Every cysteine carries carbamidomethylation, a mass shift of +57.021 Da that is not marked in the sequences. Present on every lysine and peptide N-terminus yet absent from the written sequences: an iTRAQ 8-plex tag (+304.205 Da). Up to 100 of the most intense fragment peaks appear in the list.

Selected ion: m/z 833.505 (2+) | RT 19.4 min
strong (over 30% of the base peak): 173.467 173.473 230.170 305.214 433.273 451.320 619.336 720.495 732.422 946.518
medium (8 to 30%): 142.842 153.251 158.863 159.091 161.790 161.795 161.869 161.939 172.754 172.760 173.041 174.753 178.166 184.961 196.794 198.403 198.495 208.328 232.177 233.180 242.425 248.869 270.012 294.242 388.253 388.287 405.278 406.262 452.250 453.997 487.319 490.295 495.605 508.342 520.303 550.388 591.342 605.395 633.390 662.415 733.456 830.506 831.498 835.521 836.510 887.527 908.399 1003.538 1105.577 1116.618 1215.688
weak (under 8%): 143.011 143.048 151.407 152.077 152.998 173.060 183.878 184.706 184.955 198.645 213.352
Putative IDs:
#1 QGEIVDGIVK 99%
Calculated mass: 1664.9922 Da
Explained intensity: 41%
Cleavages seen: 9 of 9
Source protein: rRNA biogenesis protein RRP5 (RRP5, Q05022)
Location: 1176-1185
Species: Saccharomyces cerevisiae
Measured neutral mass: 1664.995 Da
Residues the ladder does not order: none
Interpreted peaks: 305.214 is whole tag; 405.278 is a1+; 433.273 is b1+; 451.320 is y1+; 490.295 is b2+; 550.388 is y2+; 591.342 is a3+; 619.336 is b3+; 720.495 is y4+; 732.422 is b4+; 831.498 is b5+; 835.521 is y5+; 946.518 is b6+; 1003.538 is b7+; 1116.618 is b8+; 1215.688 is b9+

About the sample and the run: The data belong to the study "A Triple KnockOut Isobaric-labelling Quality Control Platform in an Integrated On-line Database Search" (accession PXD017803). The specimen is from Saccharomyces cerevisiae. The study presents a quality control platform for isobaric-tag (TMTpro) quantification built on a Triple Knock-Out yeast digest standard, in which knockout channels reveal ratio compression from ion interference. Labelled standard digests are acquired with different acquisition methods to compare interference and instrument performance. Peptides were produced with trypsin as the protease. Dissociation method: HCD.